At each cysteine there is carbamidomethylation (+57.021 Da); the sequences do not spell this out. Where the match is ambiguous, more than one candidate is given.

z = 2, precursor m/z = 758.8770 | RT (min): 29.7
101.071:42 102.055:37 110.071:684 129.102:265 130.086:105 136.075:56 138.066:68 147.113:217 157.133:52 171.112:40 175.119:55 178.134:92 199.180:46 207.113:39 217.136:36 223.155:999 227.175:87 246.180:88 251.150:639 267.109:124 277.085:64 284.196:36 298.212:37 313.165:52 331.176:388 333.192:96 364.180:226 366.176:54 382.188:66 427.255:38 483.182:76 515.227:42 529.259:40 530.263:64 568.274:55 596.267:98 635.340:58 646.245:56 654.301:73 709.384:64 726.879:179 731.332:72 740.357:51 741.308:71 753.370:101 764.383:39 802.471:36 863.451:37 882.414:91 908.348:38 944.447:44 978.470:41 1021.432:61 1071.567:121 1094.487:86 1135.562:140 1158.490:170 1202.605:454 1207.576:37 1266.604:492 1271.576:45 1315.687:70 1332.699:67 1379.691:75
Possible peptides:
1) HIMGSQVEM[Oxidation]EIVK: 99%
Calculated mass: 1515.7425 Da | Mass error: -2.0 ppm | Explained intensity: 71% | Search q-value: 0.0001 | Taxon: Homo sapiens | Precursor neutral mass: 1515.739 Da
Interpreted peaks: immonium Q at 101.07, immonium E at 102.06, immonium H at 110.07, y1-18 at 129.10, y1-17 at 130.09, y1 at 147.11, a2 at 223.16, y2 at 246.18, b2 at 251.15, internal EM[Oxidation] at 277.09, b3-18 at 364.18, b3 at 382.19, b9^2 at 515.23, y5 at 635.34, b6 at 654.30, precursor-64^2 at 726.88, b7 at 753.37, y6 at 764.38, y7 at 863.45, b8 at 882.41, y10-64 at 1071.57, b10-64 at 1094.49, y10 at 1135.56, b10 at 1158.49, y11-64 at 1202.61, b11-64 at 1207.58, y11 at 1266.60, b11 at 1271.58, y12-64 at 1315.69, y12 at 1379.69

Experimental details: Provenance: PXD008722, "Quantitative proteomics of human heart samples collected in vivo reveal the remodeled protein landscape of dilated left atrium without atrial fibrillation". Species of origin: Homo sapiens. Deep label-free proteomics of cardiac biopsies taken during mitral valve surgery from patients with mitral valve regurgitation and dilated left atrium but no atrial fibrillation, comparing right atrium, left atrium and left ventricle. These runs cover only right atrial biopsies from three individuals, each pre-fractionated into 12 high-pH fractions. Experimental condition: material: right atrium biopsy; clinical group: mitral valve regurgitation; fraction: 10. The protease here was trypsin. Recorded with HCD fragmentation (instrument: Q Exactive).